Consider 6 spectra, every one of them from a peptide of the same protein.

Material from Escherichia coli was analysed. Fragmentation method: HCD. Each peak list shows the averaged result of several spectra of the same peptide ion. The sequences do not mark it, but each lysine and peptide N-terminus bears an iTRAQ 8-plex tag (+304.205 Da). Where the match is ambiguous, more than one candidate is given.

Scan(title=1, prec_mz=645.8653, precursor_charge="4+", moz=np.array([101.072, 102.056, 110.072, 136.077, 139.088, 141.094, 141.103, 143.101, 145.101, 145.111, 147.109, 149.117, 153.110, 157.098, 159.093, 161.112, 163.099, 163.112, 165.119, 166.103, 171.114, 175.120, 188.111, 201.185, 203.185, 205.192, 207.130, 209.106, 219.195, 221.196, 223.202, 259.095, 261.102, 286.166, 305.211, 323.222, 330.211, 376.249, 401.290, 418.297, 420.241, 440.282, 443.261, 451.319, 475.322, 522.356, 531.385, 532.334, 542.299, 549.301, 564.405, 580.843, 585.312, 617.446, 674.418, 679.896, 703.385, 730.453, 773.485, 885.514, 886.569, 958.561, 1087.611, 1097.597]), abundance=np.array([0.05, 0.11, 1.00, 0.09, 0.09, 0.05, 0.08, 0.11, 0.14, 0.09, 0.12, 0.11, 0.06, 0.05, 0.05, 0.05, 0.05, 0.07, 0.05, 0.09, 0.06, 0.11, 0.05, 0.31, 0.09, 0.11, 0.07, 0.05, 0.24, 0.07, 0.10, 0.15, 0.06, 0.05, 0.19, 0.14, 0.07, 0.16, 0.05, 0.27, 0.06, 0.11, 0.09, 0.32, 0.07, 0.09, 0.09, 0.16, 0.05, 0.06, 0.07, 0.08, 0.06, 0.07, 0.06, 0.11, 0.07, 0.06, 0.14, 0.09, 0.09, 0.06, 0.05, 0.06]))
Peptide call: AVGLAGLFIEAHPDPEHAK (confidence 99%)
Marked peaks: 110.072 [Imm-H] | 451.319 [y1] | 305.211 [intact tag] | 532.334 [b3] | 376.249 [b1] | 773.485 [b6] | 102.056 [Imm-E] | 886.569 [b7] | 522.356 [y2] | 443.261 [y5^2] | 885.514 [y5] | 330.211 [y3^2] | 475.322 [b2] | 1097.597 [y7] | 549.301 [y7^2]

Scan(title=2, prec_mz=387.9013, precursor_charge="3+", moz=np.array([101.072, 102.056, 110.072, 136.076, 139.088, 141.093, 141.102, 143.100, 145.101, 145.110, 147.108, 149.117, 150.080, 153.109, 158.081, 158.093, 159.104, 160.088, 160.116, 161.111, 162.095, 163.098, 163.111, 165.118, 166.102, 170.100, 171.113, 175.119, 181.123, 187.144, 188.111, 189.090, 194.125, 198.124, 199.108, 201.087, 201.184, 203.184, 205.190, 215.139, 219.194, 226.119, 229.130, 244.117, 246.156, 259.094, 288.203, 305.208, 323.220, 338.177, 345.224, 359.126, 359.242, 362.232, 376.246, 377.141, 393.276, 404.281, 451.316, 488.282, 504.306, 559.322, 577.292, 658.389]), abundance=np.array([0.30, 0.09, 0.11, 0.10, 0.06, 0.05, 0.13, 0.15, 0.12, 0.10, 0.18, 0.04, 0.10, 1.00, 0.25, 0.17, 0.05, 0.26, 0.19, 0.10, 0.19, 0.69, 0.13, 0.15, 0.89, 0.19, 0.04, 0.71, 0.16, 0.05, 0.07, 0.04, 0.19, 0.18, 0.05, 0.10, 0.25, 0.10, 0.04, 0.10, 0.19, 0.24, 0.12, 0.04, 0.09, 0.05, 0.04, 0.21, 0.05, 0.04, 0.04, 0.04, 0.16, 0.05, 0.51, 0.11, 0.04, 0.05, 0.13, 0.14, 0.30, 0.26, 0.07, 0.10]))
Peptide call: AQVAELAR (confidence 99%)
Marked peaks: 175.119 [y1] | 376.246 [b1] | 504.306 [b2] | 101.072 [Imm-Q] | 559.322 [y5] | 305.208 [intact tag] | 158.093 [y1-NH3] | 359.242 [y3] | 488.282 [y4] | 229.130 [y2-NH3] | 658.389 [y6] | 102.056 [Imm-E] | 246.156 [y2]

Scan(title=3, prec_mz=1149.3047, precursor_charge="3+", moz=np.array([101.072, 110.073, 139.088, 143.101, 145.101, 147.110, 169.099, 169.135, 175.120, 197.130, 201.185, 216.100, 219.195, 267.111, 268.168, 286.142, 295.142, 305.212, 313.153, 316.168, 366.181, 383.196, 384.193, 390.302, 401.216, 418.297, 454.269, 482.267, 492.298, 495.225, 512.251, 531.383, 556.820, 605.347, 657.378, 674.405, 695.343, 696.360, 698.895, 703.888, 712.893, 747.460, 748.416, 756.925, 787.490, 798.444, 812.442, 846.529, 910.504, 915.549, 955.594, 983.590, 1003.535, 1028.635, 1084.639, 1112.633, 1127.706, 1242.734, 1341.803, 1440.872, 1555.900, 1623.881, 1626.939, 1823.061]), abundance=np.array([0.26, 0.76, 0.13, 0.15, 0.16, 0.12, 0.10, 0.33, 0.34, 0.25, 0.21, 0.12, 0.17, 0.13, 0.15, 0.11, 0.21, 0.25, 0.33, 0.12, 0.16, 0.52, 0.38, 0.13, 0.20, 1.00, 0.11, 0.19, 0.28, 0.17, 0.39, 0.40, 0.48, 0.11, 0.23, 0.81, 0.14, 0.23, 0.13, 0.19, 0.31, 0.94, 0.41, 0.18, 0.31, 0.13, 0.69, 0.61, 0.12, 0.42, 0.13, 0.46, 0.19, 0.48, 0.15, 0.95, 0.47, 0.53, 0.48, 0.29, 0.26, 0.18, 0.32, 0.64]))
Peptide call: IITDVHEPSQAQPVADVVDVIQLPAFLAR (confidence 99%)
Marked peaks: 418.297 [b1] | 1112.633 [b7] | 747.460 [b4] | 674.405 [y6] | 110.073 [Imm-H] | 812.442 [b12^2] | 1823.061 [y17] | 846.529 [b5] | 1242.734 [y11] | 383.196 [internal PVAD] | 1028.635 [y9] | 1341.803 [y12] | 556.820 [b7^2] | 1127.706 [y10] | 983.590 [b6] | 915.549 [y8] | 748.416 [b11^2] | 531.383 [b2] | 512.251 [internal PSQAQ] | 384.193 [internal PSQA] | 175.120 [y1] | 313.153 [internal PSQ] | 169.135 [internal PV-CO] | 1626.939 [y15] | 787.490 [y7] | 712.893 [b10^2] | 1440.872 [y13] | 492.298 [b6^2] | 101.072 [Imm-Q] | 1555.900 [y14] | 197.130 [internal PV] | 305.212 [intact tag] | 657.378 [y6-NH3] | 295.142 [internal PSQ-H2O] | 1003.535 [b16^2] | 482.267 [internal PVADV] | 703.888 [b10-H2O^2] | 1623.881 [b12] | 366.181 [internal VHE] | 268.168 [internal PVA] | 1084.639 [a7] | 390.302 [a1] | 267.111 [internal HE] | 955.594 [a6] | 910.504 [b14^2] | 216.100 [internal SQ] | 316.168 [internal PAF] | 286.142 [internal VAD] | 605.347 [b8^2] | 169.099 [internal PA]

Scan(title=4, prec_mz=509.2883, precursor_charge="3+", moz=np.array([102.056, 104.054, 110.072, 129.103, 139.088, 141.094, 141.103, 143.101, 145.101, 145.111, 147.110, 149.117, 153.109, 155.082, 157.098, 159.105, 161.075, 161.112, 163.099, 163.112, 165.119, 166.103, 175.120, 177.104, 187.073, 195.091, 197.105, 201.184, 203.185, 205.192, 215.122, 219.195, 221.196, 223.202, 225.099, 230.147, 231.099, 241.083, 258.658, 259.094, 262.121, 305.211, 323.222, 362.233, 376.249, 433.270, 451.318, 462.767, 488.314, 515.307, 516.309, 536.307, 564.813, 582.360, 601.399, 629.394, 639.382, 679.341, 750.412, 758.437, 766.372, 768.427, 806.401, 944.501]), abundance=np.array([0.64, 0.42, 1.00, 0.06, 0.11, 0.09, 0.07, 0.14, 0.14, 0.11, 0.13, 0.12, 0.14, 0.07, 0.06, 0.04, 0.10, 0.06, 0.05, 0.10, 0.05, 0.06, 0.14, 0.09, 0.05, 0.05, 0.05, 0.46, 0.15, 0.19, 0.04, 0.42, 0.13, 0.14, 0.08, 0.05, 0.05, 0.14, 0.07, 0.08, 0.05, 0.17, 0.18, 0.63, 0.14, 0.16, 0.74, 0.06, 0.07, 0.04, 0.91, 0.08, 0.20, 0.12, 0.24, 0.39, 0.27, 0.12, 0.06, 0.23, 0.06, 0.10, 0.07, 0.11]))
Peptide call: GPGLEEGMK (confidence 99%)
Marked peaks: 516.309 [b3] | 451.318 [y1] | 102.056 [Imm-E] | 362.233 [b1] | 104.054 [Imm-M] | 629.394 [b4] | 639.382 [y3] | 601.399 [a4] | 758.437 [b5] | 305.211 [intact tag] | 582.360 [y2] | 944.501 [b7] | 768.427 [y4] | 488.314 [a3] | 750.412 [y4-H2O]

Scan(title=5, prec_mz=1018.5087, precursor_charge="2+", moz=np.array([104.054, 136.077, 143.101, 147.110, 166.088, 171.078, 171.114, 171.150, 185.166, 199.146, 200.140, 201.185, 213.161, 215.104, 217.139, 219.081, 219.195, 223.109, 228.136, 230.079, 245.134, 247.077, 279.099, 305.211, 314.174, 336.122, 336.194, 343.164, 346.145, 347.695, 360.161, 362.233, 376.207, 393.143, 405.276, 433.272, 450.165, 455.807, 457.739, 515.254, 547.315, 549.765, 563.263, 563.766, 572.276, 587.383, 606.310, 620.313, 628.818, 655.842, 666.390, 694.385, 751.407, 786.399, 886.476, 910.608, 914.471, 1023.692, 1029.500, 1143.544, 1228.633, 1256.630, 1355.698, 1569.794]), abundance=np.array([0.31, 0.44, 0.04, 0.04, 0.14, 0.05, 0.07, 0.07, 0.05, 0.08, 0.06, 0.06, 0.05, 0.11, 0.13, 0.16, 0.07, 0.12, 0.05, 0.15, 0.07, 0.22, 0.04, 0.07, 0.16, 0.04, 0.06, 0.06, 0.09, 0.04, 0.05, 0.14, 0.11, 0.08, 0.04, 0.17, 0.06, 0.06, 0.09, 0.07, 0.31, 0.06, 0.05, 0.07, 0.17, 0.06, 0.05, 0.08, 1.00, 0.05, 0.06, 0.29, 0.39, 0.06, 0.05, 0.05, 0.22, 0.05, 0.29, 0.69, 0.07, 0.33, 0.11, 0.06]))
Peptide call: GANFGYDNLVVDMLGF (confidence 99%)
Marked peaks: 1143.544 [b8] | 136.077 [Imm-Y] | 751.407 [b5] | 1256.630 [b9] | 547.315 [b3] | 104.054 [Imm-M] | 1029.500 [b7] | 694.385 [b4] | 914.471 [b6] | 247.077 [internal DM] | 433.272 [b2] | 314.174 [internal VVD] | 219.081 [internal DM-CO] | 230.079 [internal DN] | 166.088 [y1] | 362.233 [b1] | 217.139 [internal ML-CO] | 223.109 [y2] | 215.104 [internal VD] | 1355.698 [b10] | 346.145 [internal VDM] | 393.143 [internal YDN] | 199.146 [internal VV] | 305.211 [intact tag] | 171.114 [internal LG] | 1228.633 [a9] | 171.150 [internal VV-CO] | 245.134 [internal ML] | 666.390 [a4] | 336.194 [y3] | 1569.794 [b12] | 343.164 [internal DNL] | 450.165 [internal GYDN] | 200.140 [internal NL-CO] | 213.161 [internal LV] | 886.476 [a6] | 360.161 [internal DML] | 185.166 [internal LV-CO] | 228.136 [internal NL] | 405.276 [a2] | 279.099 [internal YD] | 336.122 [internal GYD]

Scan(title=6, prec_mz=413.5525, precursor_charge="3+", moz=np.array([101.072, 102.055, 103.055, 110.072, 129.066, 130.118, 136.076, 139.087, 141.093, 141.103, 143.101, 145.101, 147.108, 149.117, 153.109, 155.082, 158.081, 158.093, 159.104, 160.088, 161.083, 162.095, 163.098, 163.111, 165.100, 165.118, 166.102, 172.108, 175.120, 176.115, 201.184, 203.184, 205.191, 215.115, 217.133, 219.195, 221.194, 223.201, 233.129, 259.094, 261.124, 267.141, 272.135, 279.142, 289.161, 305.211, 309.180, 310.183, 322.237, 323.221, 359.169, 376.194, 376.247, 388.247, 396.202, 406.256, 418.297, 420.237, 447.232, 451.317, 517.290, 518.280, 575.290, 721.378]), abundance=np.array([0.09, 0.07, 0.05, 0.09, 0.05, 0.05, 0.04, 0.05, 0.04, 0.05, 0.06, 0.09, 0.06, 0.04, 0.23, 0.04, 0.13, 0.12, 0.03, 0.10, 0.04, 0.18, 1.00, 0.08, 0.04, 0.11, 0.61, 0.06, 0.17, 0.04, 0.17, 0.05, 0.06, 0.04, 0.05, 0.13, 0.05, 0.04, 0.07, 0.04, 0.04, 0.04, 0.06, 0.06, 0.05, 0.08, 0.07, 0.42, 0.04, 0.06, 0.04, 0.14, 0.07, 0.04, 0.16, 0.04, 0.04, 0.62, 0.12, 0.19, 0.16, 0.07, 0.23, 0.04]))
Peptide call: DPFGAASGGR (confidence 99%)
Marked peaks: 420.237 [b1] | 575.290 [y7] | 175.120 [y1] | 517.290 [b2] | 376.194 [y4] | 447.232 [y5] | 158.093 [y1-NH3] | 305.211 [intact tag] | 518.280 [y6] | 279.142 [y7-H2O^2] | 272.135 [y3-NH3] | 289.161 [y3] | 721.378 [b4] | 359.169 [y4-NH3] | 215.115 [y2-NH3]

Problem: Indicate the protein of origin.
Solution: 2-dehydro-3-deoxyphosphooctonate aldolase (kdsA, P0A715).

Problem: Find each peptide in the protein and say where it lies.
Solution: GPGLEEGMK (71-79), IITDVHEPSQAQPVADVVDVIQLPAFLAR (92-120), GANFGYDNLVVDMLGF (169-184), DPFGAASGGR (208-217), AQVAELAR (219-226), AVGLAGLFIEAHPDPEHAK (230-248).

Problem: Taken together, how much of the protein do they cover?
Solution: Residues covered: 91; residues in the protein: 284; coverage: 32%.